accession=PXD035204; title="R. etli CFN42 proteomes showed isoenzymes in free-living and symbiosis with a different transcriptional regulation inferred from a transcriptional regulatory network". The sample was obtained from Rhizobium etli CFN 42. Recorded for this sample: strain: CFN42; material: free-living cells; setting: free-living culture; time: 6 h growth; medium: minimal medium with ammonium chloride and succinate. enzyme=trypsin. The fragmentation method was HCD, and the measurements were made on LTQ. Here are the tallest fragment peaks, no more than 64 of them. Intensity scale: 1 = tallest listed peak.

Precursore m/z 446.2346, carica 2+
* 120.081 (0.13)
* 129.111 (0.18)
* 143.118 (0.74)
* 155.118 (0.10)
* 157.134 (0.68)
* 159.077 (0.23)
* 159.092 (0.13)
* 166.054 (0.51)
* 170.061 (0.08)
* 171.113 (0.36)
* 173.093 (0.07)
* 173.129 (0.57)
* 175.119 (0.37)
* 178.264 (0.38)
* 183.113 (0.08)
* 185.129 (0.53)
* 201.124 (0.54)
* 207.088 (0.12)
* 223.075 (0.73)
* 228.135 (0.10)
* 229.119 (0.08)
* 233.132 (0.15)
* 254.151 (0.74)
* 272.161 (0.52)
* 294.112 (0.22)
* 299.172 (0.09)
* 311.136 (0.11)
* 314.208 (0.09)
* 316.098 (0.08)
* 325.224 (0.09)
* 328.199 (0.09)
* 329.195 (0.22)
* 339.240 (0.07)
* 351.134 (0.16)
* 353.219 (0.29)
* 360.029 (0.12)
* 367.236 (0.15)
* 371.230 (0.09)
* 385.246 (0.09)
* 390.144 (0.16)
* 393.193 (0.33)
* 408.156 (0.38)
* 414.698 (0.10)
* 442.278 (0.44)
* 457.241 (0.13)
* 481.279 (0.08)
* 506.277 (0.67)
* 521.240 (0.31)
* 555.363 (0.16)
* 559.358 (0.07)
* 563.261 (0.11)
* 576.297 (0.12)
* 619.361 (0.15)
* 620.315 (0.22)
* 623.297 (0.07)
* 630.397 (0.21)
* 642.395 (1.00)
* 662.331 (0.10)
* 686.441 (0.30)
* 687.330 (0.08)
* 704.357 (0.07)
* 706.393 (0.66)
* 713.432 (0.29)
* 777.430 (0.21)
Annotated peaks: y1 (166.05) | y2 (223.08) | y3 (294.11) | y4 (351.13) | y5 (408.16) | y6 (521.24) | y7 (620.32) | b2 (171.11) | b3 (272.16) | b4 (371.23) | y2-CH4SO (159.08) | y6-CH4SO (457.24) | b3-H2O (254.15) | b4-H2O (353.22) | a2 (143.12) | LGG internal (228.14) | LGGA internal (299.17) | TVL internal (314.21)
Best hit: AVTVLGGAGM[Oxidation]
Confidence: confident, 99%
Mods: oxidation on M10
Elemental formula: C37H66N10O13S
Theoretical neutral mass: 890.4532 Da
Precursor error: +1.7 ppm
Backbone bonds with an ion: 8 of 9
Protein: Peptidoglycan-associated lipoprotein (omp2, Q2K4L9)
Protein positions: 169-178
Organism: Rhizobium etli
Neutral mass: 890.455 Da
Order taken from the database: A1-V2
Likely also present: LASIIAM[Oxidation]R, charge 2, m/z 445.76; its peaks: y1 (175.12) | b2 (185.13) | b4 (385.25) | y3 (393.19) | y4 (506.28) | y5 (619.36) | y6 (706.39) | y7 (777.43)